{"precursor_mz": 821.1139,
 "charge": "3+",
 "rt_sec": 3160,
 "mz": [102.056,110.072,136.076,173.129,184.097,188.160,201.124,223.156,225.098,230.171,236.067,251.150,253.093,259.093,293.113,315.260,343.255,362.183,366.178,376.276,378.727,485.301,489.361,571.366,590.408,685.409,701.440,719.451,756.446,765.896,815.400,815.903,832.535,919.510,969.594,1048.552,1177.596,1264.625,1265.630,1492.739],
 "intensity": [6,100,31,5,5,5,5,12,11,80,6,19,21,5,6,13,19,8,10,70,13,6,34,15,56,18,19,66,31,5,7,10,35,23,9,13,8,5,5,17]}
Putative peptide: [TMT6plex]-IK[Succinyl]NAYEESLDHLETLK[TMT6plex]
Certainty: 0.90
Modified residues: a TMT 6/10/11-plex tag on the N-terminus, succinylation on K2 and a TMT 6/10/11-plex tag on K16 | Molecular formula: C104[13C]8H179N23[15N]2O36 | Calculated monoisotopic mass: 2460.3154 Da | Precursor mass error: +1.8 ppm | Intensity explained: 97% | Cleavages seen: 14 of 15 | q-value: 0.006 | Source protein: Myosin-1 (Myh1, Q5SX40) | Protein's organism: Mus musculus | Precursor neutral mass: 2460.320 Da | Stretches of unproven order: L9-D10
Matched peaks: immonium H at 110.072; tag ion at 230.171; y1 at 376.276; y4 at 719.451; y3 at 590.408; y5 at 832.535; y2 at 489.361; b4 at 756.446; immonium Y at 136.076; b5 at 919.510; internal DH at 253.093; b1 at 343.255; y4-18 at 701.440; internal HL at 251.150; b3 at 685.409; b10 at 1492.739; b2 at 571.366; b4^2 at 378.727; a1 at 315.260; b6 at 1048.552; internal HL-28 at 223.156; internal DH-28 at 225.098; b11^2+i at 815.903; internal LDH at 366.178; y6 at 969.594; b7 at 1177.596; b11^2 at 815.400; internal YE at 293.113; y6^2 at 485.301; immonium E at 102.056; internal SL-28 at 173.129; b8+i at 1265.630; internal EE at 259.093; internal SL at 201.124; b8 at 1264.625

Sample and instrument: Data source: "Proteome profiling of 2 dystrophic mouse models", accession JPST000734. In terms of species, the sample is from Mus musculus. Recorded for this sample: strain: C57BL/6 background; material: tibialis anterior muscle; health: mixed: healthy and Duchenne muscular dystrophy models; multiplexed genotypes: wild type, mdx, mdx52 (3 mice each); fraction: IEF fraction 32. enzyme=trypsin. Which instrument and fragmentation? Q Exactive and HCD.